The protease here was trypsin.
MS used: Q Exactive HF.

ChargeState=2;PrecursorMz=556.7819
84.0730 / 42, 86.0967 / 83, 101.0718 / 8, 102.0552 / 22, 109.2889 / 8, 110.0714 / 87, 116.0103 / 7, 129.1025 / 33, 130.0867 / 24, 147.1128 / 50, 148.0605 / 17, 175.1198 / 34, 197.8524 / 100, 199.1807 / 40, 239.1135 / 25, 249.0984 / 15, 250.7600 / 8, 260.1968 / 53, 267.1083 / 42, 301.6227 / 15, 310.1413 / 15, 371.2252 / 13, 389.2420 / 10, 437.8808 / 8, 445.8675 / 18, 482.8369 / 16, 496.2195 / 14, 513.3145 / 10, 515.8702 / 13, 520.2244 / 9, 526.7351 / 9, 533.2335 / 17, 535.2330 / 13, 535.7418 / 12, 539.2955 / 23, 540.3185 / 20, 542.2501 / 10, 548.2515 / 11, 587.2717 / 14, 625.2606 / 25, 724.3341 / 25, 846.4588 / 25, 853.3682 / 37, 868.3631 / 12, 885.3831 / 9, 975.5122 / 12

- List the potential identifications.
  HETQEVQ[+0.9840]IK
ID confidence: 99%

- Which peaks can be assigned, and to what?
  - 110.0714: immonium H
- 86.0967: immonium L/I
- 260.1968: y2+
- 147.1128: y1+
- 267.1083: b2+
- 853.3682: b7+
- 129.1025: y1-H2O+
- 846.4588: y7+
- 625.2606: b5+
- 724.3341: b6+
- 239.1135: a2+
- 130.0867: y1-NH3+
- 102.0552: immonium E
- 249.0984: b2-H2O+
- 496.2195: b4+
- 975.5122: y8+
- 389.2420: y3+
- 101.0718: immonium Q

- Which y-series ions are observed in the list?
  y1, y2, y3, y7 and y8.